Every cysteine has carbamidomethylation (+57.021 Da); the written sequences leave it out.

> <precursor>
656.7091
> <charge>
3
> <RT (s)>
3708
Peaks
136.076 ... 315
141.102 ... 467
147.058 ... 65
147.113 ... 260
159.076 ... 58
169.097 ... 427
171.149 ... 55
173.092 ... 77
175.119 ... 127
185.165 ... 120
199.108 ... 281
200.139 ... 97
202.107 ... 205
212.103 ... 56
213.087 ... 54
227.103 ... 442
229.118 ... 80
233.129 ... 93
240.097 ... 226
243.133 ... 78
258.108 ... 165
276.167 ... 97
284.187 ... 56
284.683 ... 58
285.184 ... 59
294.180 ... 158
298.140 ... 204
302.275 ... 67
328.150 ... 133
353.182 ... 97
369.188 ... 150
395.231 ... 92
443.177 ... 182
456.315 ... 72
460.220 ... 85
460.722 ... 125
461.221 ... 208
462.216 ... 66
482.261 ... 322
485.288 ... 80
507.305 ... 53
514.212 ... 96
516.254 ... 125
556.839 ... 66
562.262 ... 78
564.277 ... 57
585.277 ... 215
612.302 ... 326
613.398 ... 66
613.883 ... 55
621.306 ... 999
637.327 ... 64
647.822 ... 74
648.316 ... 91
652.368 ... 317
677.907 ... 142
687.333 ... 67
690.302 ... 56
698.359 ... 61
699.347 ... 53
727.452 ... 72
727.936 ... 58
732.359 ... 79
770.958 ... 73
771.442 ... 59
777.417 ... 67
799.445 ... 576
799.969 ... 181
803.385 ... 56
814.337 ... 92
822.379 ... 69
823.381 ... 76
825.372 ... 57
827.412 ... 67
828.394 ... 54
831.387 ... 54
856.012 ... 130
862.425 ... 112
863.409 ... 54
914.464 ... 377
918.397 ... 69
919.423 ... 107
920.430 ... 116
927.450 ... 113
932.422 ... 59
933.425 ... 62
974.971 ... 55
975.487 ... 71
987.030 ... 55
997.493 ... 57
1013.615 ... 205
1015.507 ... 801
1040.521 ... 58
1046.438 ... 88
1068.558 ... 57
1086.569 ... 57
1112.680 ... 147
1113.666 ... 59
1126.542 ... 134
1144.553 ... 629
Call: EQLGSVEIVGGSTRVPLVK
Assignment confidence: 0.90
Molecular formula: C86H150N24O28; Calculated monoisotopic mass: 1967.1051 Da; Mass error: +0.2 ppm; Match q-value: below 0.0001; Order taken from the database: E1-Q2, L3-G4, E7-I8, G10-V15, P16-V18
Explained peaks: 147.113 is y1+, 240.097 is b2-H2O+, 258.108 is b2+, 353.182 is b3-H2O+, 456.315 is y4+, 507.305 is y10++, 556.839 is y11++, 677.907 is y13++, 698.359 is b14-H2O++, 727.452 is y14++, 770.958 is y15++, 856.012 is y17++, 1013.615 is y10+, 1112.680 is y11+
Probably mixed in: APETDFGISTFK [z=2] - 169.097 is b2+, 294.180 is y2+, 298.140 is b3+, 395.231 is y3+, 482.261 is y4+, 514.212 is b5+, 652.368 is y6+, 831.387 is b8+, 914.464 is y8+, 1015.507 is y9+, 1144.553 is y10+

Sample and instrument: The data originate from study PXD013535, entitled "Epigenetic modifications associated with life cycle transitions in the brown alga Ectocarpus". The sample was obtained from Ectocarpus siliculosus. Histones acid-extracted from isolated nuclei, TCA-precipitated, separated on 14% SDS-PAGE; bands excised and digested with trypsin/LysC (or chymotrypsin, ArgC, elastase); nanoLC-MS/MS on Q Exactive HF-X or TripleTOF 6600, Mascot search. Conditions of this sample: strain: Ec32; material: histones from isolated nuclei; extract: acid-extracted histones, SDS-PAGE gel band, protease digest. Digestion: trypsin. Instrument: Q Exactive HF-X, HCD.